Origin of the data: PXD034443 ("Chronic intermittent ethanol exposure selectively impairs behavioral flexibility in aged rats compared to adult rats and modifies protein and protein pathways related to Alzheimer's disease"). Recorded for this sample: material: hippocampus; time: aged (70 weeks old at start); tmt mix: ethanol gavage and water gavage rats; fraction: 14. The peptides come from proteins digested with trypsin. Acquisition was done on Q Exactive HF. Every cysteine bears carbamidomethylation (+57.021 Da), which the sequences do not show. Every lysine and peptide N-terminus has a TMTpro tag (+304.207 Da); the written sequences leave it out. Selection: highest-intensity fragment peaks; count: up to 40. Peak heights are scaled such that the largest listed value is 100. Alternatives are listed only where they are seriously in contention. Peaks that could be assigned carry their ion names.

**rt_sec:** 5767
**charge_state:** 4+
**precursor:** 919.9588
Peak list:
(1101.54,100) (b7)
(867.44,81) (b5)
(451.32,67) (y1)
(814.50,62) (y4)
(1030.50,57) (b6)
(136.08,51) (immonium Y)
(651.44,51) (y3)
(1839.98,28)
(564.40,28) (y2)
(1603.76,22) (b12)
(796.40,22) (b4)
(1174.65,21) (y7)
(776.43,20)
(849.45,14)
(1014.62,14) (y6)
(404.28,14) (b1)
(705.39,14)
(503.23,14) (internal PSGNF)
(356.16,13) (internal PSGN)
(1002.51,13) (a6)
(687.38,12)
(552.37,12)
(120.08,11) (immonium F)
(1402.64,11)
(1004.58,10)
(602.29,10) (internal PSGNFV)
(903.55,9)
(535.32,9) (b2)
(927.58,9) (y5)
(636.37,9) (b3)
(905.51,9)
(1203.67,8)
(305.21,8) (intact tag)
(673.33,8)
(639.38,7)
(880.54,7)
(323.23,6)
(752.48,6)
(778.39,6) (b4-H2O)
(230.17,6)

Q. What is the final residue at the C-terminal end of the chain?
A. K (lysine).

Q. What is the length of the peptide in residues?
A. Length: 28 residues.

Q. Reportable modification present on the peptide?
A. Modifications to report: none.

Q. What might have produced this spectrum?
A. VMTCAYAPSGNFVACGGLDNICSIYSLK
Certainty: 99%